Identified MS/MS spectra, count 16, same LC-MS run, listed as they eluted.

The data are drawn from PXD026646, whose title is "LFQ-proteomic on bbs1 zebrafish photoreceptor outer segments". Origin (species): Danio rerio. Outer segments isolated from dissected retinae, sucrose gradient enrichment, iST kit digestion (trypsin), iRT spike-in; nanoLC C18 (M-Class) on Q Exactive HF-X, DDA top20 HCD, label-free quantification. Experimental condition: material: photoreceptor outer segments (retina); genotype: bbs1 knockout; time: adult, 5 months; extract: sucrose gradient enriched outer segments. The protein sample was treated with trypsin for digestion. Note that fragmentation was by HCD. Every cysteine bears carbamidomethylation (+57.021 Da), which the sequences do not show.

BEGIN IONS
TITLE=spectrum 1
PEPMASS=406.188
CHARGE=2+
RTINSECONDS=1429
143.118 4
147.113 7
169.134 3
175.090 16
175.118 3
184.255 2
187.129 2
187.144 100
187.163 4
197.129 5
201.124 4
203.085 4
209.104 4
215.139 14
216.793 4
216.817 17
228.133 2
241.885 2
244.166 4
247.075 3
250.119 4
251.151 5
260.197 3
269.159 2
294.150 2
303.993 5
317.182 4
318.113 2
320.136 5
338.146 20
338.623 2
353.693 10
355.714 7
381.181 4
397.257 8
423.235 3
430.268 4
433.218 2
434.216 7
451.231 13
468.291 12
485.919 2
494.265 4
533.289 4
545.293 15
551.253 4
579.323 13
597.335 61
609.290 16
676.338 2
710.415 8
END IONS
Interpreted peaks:
mz,ion
147.113,y1 +K
294.150,y2 +M(+15.99)
381.181,y3 +S
494.265,y4 +L
609.290,y5 +D
203.085,b2 +AM
318.113,b3 +D
317.182,y3-CH4SO
430.268,y4-CH4SO
545.293,y5-CH4SO
676.338,y6-CH4SO
175.090,a2
Peptide candidates:
1. AMDLSM(+15.99)K [0.90]

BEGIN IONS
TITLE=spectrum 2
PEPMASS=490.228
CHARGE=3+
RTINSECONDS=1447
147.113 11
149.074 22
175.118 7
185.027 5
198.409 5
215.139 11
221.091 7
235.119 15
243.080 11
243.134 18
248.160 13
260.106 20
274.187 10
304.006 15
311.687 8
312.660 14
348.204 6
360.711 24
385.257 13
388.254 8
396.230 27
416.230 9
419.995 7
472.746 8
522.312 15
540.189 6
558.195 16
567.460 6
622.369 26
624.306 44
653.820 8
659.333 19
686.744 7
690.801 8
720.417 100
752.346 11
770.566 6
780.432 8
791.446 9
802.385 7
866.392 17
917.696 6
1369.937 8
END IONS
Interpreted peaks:
mz,ion
147.113,y1 +K
388.254,y3 +LQ
622.369,y5 +PH
311.687,y5++
780.432,y7 +GT
558.195,b5
540.189,b5-H2O
Peptide candidates:
1. HM(+15.99)ADSMGTPHLQK [0.90]

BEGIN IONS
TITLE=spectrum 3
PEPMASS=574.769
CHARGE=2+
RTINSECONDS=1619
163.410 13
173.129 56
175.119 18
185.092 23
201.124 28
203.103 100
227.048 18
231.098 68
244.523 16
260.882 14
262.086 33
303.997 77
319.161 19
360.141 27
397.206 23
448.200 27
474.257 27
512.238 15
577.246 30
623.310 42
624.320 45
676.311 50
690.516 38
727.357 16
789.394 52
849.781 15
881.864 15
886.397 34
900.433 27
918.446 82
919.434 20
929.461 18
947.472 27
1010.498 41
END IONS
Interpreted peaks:
mz,ion
319.161,y3 +GDK
448.200,y4 +E
577.246,y5 +E
676.311,y6 +V
789.394,y7 +L
918.446,y8 +E
231.098,b2 +TE
360.141,b3 +E
900.433,y8-H2O
203.103,a2
Peptide candidates:
1. TEELVEEGDK [0.99]

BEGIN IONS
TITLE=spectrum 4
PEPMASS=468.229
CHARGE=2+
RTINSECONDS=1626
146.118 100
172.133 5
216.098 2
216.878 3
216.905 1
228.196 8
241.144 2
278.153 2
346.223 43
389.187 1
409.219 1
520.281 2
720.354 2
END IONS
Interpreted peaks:
mz,ion
278.153,y2 +MK
520.281,y4 +IE
720.354,y6 +AE
216.098,b2 +TN
389.187,y3-H2O
Peptide candidates:
1. TNAEIEMK [0.90]

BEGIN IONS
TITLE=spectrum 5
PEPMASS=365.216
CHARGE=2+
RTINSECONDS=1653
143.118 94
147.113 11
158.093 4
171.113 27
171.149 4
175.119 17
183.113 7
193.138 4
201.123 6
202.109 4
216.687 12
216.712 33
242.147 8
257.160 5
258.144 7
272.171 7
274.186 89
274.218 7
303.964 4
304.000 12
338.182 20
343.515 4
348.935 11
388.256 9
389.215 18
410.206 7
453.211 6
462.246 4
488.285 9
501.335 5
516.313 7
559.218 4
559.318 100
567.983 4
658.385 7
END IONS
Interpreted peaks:
mz,ion
175.119,y1 +R
274.186,y2 +V
389.215,y3 +D
488.285,y4 +V
559.318,y5 +A
658.385,y6 +V
171.113,b2 +AV
242.147,b3 +A
158.093,y1-NH3
257.160,y2-NH3
143.118,a2
Peptide candidates:
1. AVAVDVR [0.99]

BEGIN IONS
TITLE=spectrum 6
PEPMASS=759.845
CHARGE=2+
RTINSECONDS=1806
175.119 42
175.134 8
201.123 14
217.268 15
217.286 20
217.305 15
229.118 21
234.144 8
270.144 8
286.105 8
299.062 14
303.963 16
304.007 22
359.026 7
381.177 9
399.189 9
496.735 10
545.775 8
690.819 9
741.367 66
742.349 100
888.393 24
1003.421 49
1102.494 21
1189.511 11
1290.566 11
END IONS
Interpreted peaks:
mz,ion
234.144,y2 +SK
888.393,y8
1003.421,y9 +D
1102.494,y10 +V
1189.511,y11 +S
1290.566,y12 +T
229.118,b2 +LD
399.189,b4-H2O
201.123,a2
Peptide candidates:
1. LDTSVDSSSTYESK [0.90]

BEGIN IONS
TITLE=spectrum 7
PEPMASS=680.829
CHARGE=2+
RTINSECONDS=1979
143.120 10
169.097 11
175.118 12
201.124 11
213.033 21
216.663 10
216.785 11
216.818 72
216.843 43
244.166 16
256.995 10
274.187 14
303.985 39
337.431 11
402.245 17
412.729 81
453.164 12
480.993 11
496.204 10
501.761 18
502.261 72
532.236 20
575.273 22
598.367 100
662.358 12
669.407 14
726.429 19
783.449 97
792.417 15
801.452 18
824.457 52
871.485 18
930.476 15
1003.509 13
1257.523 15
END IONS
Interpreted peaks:
mz,ion
175.118,y1 +R
274.187,y2 +V
402.245,y3 +Q
598.367,y5 +PV
669.407,y6 +A
726.429,y7 +G
783.449,y8 +G
930.476,y9 +M(+15.99)
201.124,a2
Peptide candidates:
1. LDDSM(+15.99)GGAPVQVR [0.99]

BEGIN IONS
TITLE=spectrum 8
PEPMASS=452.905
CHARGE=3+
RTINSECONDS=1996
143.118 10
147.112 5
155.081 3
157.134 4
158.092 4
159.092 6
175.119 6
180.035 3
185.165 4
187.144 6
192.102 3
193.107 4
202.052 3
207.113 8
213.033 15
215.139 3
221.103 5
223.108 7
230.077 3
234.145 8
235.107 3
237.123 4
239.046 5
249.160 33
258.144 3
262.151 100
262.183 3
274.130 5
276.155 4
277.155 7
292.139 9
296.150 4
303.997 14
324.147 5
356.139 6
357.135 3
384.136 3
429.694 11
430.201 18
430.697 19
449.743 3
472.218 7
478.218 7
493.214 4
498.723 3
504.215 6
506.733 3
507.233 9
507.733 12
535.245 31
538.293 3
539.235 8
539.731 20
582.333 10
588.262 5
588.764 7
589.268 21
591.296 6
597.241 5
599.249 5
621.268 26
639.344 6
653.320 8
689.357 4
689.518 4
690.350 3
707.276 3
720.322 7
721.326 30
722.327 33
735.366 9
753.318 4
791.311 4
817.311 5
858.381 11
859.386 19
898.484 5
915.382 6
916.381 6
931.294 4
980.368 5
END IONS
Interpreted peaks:
mz,ion
147.112,y1 +K
234.145,y2 +S
478.218,y4 +ED
591.296,y5 +L
296.150,y5++
898.484,y8 +PPL
449.743,y8++
653.320,b6
Peptide candidates:
1. SNEKPPLLEDSK [0.90]

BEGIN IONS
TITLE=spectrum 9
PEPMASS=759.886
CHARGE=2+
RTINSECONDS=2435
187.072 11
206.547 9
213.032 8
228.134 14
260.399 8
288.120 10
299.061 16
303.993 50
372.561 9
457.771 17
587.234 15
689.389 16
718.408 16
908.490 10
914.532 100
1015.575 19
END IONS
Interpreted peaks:
mz,ion
718.408,y8
914.532,y10 +PV
457.771,y10++
1015.575,y11 +T
187.072,b2 +GE
288.120,b3 +T
587.234,b6-H2O
228.134,int(VGA)
Peptide candidates:
1. GETSETPVGAATGTIK [0.90]

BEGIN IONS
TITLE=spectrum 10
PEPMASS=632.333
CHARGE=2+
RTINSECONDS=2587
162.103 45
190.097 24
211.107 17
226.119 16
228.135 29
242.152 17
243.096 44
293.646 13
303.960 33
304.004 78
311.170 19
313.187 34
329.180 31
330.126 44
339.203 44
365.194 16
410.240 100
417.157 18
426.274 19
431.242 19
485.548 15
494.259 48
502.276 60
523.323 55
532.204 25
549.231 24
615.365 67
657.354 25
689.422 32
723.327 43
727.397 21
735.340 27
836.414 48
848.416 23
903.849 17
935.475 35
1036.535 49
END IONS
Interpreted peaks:
mz,ion
494.259,y4
723.327,y6 +ND
836.414,y7 +I
935.475,y8 +V
1036.535,y9 +T
228.135,b2 +LN
329.180,b3 +T
211.107,b2-NH3
311.170,b3-H2O
410.240,b4-H2O
523.323,b5-H2O
Peptide candidates:
1. LNTVINDPSYK [0.99]

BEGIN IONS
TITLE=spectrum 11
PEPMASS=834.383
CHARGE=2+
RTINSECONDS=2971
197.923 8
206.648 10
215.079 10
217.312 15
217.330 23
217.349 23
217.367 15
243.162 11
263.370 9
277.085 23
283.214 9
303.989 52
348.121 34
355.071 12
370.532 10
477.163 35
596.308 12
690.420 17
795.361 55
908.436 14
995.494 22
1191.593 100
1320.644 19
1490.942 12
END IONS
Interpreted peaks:
mz,ion
795.361,y7
908.436,y8 +I
995.494,y9 +S
1191.593,y11 +PV
596.308,y11++
1320.644,y12 +E
277.085,b2 +M(+15.99)E
348.121,b3 +A
477.163,b4 +E
Peptide candidates:
1. M(+15.99)EAEPVSIPSSGYER [0.90]

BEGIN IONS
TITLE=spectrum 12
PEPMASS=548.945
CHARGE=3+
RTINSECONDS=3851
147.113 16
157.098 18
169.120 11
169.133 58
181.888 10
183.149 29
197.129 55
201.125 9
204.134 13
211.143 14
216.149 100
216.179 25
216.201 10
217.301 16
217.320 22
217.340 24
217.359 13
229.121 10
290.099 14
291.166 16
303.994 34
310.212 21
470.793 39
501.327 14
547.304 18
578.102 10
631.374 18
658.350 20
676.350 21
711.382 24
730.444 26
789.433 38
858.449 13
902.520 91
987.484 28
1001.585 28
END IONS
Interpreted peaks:
mz,ion
147.113,y1 +K
204.134,y2 +G
291.166,y3 +S
711.382,y7
858.449,y8 +F
987.484,y9 +E
157.098,b2 +GV
658.350,b7
Peptide candidates:
1. GVSSDLVEFPHVSSGK [0.90]

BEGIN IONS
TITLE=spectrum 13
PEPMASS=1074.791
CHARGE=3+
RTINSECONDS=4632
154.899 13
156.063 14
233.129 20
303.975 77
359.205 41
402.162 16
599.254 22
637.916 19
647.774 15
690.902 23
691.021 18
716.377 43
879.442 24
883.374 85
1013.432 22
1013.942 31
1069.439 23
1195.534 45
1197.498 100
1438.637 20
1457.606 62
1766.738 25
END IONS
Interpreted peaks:
mz,ion
359.205,y3 +PSR
716.377,y6 +PM(+15.99)L
879.442,y7 +Y
1195.534,y11
1438.637,y13 +GW
883.374,y16++ +PDD
1013.432,y18++ +PY
1069.439,b8
1197.498,b9 +Q
599.254,b9++
647.774,b10++ +P
1457.606,b11 +Y
1766.738,b14-H2O
1013.942,y18++ isotope
Peptide candidates:
1. YNMRPEDYQPYPDDGWGSGDYPM(+15.99)LPSR [0.90]

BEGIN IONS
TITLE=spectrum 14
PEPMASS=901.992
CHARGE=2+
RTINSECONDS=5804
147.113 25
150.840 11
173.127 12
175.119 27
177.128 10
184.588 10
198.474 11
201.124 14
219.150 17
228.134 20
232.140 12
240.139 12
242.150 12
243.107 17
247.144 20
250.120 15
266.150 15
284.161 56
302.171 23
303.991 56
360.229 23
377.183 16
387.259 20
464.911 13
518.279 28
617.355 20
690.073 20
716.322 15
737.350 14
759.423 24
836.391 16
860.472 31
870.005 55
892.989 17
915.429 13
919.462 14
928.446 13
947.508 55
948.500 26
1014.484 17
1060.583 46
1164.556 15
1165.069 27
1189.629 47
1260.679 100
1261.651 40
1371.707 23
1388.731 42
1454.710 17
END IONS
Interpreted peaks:
mz,ion
147.113,y1 +K
518.279,y4 +ELE
617.355,y5 +V
759.423,y7 +AA
860.472,y8 +T
947.508,y9 +S
1060.583,y10 +L
1189.629,y11 +E
1260.679,y12 +A
1388.731,y13 +Q
201.124,b2 +LS
302.171,b3 +T
1371.707,y13-NH3
284.161,b3-H2O
173.127,a2
892.989,precursor-H2O++
242.150,int(LQ)
Peptide candidates:
1. LSTLQAELSTAAVELEK [0.99]

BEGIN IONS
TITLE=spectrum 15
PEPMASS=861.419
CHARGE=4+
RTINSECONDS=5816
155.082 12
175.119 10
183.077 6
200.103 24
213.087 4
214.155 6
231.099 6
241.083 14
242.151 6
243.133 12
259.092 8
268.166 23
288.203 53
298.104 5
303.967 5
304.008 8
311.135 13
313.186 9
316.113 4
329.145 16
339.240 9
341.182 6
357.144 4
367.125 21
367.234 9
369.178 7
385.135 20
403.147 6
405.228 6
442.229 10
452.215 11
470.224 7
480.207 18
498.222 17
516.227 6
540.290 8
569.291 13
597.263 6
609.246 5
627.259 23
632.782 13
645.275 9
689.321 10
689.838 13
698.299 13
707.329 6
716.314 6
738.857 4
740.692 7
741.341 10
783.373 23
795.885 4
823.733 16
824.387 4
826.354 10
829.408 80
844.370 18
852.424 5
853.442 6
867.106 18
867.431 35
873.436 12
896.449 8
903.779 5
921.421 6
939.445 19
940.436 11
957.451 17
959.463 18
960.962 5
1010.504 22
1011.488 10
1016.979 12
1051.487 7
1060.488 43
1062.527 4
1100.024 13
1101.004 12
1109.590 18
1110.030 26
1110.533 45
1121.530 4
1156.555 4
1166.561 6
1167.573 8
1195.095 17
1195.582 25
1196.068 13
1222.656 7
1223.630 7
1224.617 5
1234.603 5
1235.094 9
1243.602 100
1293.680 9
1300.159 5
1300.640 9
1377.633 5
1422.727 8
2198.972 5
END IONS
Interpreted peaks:
mz,ion
175.119,y1 +R
288.203,y2 +I
540.290,y4 +HD
783.373,y6 +NE
896.449,y7 +I
1010.504,y8 +N
1109.590,y9 +V
1222.656,y10 +I
1293.680,y11 +A
1422.727,y12 +E
873.436,y14++ +WH
959.463,y16++ +GD
1016.979,y17++ +D
1060.488,y18++ +S
707.329,y18+++
1110.030,y19++ +V
1166.561,y20++ +L
1195.095,y21++ +G
1243.602,y22++ +P
829.408,y22+++
1300.159,y23++ +L
867.106,y23+++
259.092,b2 +EE
316.113,b3 +G
403.147,b4 +S
516.227,b5 +L
645.275,b6 +E
716.314,b7 +A
844.370,b8 +Q
957.451,b9 +L
1224.617,b12 +PGL
1051.487,y18-H2O++
1101.004,y19-H2O++
1234.603,y22-H2O++
1235.094,y22-NH3++
241.083,b2-H2O
298.104,b3-H2O
385.135,b4-H2O
498.222,b5-H2O
627.259,b6-H2O
698.299,b7-H2O
826.354,b8-H2O
939.445,b9-H2O
940.436,b9-NH3
231.099,a2
155.082,int(PG)
200.103,int(AQ)
214.155,int(QL-CO)
242.151,int(QL)
243.133,int(LE)
268.166,int(LPG)
311.135,int(EAQ-H2O)
313.186,int(AQL)
329.145,int(EAQ)
367.234,int(PGLV)
442.229,int(LEAQ)
569.291,int(PGLVSD)
1110.533,y19++ isotope
Peptide candidates:
1. EEGSLEAQLPGLVSDGDWHEAIVNINEHDIR [0.99]

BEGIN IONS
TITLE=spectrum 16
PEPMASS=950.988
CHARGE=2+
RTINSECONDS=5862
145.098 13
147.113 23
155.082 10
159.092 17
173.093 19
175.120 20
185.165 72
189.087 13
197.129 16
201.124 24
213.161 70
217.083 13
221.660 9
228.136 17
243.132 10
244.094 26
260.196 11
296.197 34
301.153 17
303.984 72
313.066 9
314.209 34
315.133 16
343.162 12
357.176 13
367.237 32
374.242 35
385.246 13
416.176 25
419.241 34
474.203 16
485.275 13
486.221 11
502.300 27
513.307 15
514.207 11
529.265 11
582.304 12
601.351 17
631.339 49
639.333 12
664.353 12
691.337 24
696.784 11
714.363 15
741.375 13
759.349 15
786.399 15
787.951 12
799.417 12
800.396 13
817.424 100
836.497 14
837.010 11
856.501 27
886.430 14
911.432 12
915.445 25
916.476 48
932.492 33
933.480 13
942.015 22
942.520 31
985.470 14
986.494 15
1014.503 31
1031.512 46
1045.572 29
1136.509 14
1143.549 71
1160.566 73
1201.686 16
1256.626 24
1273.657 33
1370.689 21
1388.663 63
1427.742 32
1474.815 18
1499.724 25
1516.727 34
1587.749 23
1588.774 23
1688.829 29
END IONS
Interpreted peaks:
mz,ion
147.113,y1 +K
260.196,y2 +L
374.242,y3 +N
502.300,y4 +Q
631.339,y5 +E
817.424,y6 +W
916.476,y7 +V
1031.512,y8 +D
1160.566,y9 +E
1273.657,y10 +L
1388.663,y11 +D
1516.727,y12 +Q
1587.749,y13 +A
1688.829,y14 +T
213.161,b2 +IV
314.209,b3 +T
385.246,b4 +A
513.307,b5 +Q
985.470,b9
485.275,y4-NH3
799.417,y6-H2O
800.396,y6-NH3
1014.503,y8-NH3
1143.549,y9-NH3
1256.626,y10-NH3
1499.724,y12-NH3
296.197,b3-H2O
367.237,b4-H2O
185.165,a2
145.098,int(TA-CO)
155.082,int(TA-H2O)
173.093,int(TA)
201.124,int(VT)
228.136,int(NL)
244.094,int(QD)
301.153,int(TAQ)
315.133,int(AQD)
357.176,int(QDL)
416.176,int(TAQD)
486.221,int(QDLE)
159.092,immonium W
Peptide candidates:
1. IVTAQDLEDVWEQNLK [0.99]